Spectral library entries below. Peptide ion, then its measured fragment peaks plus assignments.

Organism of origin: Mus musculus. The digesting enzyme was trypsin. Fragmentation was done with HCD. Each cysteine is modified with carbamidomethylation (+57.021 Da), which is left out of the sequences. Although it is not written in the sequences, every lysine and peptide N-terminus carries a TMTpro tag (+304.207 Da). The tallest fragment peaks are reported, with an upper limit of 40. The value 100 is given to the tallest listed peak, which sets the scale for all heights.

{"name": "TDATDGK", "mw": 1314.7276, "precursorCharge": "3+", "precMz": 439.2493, "peaks": [[145.061, 6, "DG-28 internal"], [155.081, 4], [171.076, 4], [173.056, 4, "DG internal"], [189.087, 4, "TD-28 internal"], [194.647, 5], [199.071, 3, "TD-18 internal"], [217.082, 8, "TD internal"], [226.164, 7, "y_1(2+)"], [230.170, 7], [235.111, 3], [253.122, 34], [254.674, 4, "y_2(2+)"], [270.108, 3], [294.670, 3], [305.214, 15, "tag ion"], [315.183, 3], [324.188, 5], [328.166, 3], [329.181, 3], [338.186, 7], [347.191, 3], [388.252, 4], [388.288, 6], [406.262, 10, "b_1"], [451.320, 25, "y_1"], [498.257, 3], [508.342, 66, "y_2"], [520.285, 4], [521.289, 100, "b_2"], [555.313, 3], [564.332, 7, "a_3"], [592.326, 61, "b_3"], [605.358, 15, "y_3-18"], [623.369, 37, "y_3"], [625.417, 14], [649.347, 3], [665.379, 3, "a_4"], [675.364, 13, "b_4-18"], [693.374, 11, "b_4"]]}
Assignment confidence: 0.98

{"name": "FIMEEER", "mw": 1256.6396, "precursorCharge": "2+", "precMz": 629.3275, "peaks": [[121.835, 3], [121.946, 4], [158.092, 7, "y_1-17"], [175.119, 35, "y_1"], [230.170, 4], [233.180, 3], [269.124, 4], [287.134, 5, "y_2-17"], [304.161, 42, "y_2"], [305.214, 5, "tag ion"], [424.288, 3, "a_1"], [433.204, 13, "y_3"], [451.320, 33], [452.283, 14, "b_1"], [541.269, 3], [564.405, 5], [565.368, 15, "b_2"], [670.336, 4], [679.325, 7], [693.285, 5, "y_5"], [696.407, 13, "b_3"], [721.345, 4], [806.371, 11, "y_6"], [825.450, 22, "b_4"], [926.506, 3], [943.471, 4], [953.441, 5], [954.492, 32, "b_5"], [975.422, 4], [1025.474, 5], [1028.482, 6], [1079.485, 8], [1083.537, 12, "b_6"], [1095.512, 14], [1096.510, 66], [1097.510, 100], [1100.519, 29], [1102.527, 35], [1125.508, 4], [1126.509, 7]]}
Assignment confidence: 0.90
Alternatives: FLMEEER (0.10)

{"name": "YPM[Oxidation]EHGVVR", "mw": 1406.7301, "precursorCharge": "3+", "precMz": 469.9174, "peaks": [[136.076, 11, "imm. Y"], [158.092, 5, "y_1-17"], [175.119, 25, "y_1"], [181.097, 6], [221.103, 6], [245.096, 4, "PM[Oxidation] internal"], [257.161, 6, "y_2-17"], [274.188, 5, "y_2"], [279.147, 5], [283.169, 5], [284.172, 37, "y_5(2+)"], [305.214, 6, "tag ion"], [339.688, 6, "y_6-18(2+)"], [373.256, 7, "y_3"], [430.277, 72, "y_4"], [438.738, 18], [440.283, 14, "a_1"], [442.582, 8], [443.741, 5], [448.584, 100, "precursor-64(3+)"], [457.739, 8], [463.914, 8, "precursor-18(3+)"], [467.275, 4], [468.278, 84, "b_1"], [475.741, 6], [486.250, 6], [489.738, 5, "b_5(2+)"], [518.249, 6, "b_6(2+)"], [567.336, 42, "y_5"], [567.783, 5, "b_7(2+)"], [648.368, 14, "b_3-64"], [678.368, 6, "y_6-18"], [696.379, 26, "y_6"], [712.366, 7, "b_3"], [749.416, 5], [777.411, 23, "b_4-64"], [779.417, 12, "y_7-64"], [841.409, 10, "b_4"], [876.469, 45, "y_8-64"], [940.467, 23, "y_8"]]}
Assignment confidence: 0.99

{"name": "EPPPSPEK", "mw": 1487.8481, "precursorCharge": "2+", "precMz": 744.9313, "peaks": [[167.118, 2, "PP-28 internal"], [195.113, 3, "PP internal"], [230.170, 4], [233.179, 1], [282.145, 2, "PPS internal"], [305.214, 5, "tag ion"], [339.211, 5], [379.198, 3, "PPPS internal"], [406.262, 10, "a_1"], [431.254, 3, "y_5(2+)"], [433.254, 2], [434.257, 74, "b_1"], [451.320, 9, "y_1"], [479.781, 31, "y_6(2+)"], [528.307, 58, "y_7(2+)"], [531.310, 7, "b_2"], [580.362, 2, "y_2"], [605.293, 3, "PPPSPE internal"], [677.416, 26, "y_3"], [735.927, 4, "precursor-18(2+)"], [764.448, 5, "y_4"], [798.418, 2], [812.448, 4, "b_5"], [861.500, 28, "y_5"], [893.473, 3], [894.469, 5], [895.469, 6], [897.479, 2], [898.480, 4], [899.482, 5], [958.553, 29, "y_6"], [1037.598, 2, "y_7-18"], [1038.538, 2, "b_7"], [1055.605, 100, "y_7"], [1166.639, 2], [1326.730, 4], [1327.723, 8], [1328.722, 9], [1331.733, 7], [1332.734, 8]]}
Assignment confidence: 0.99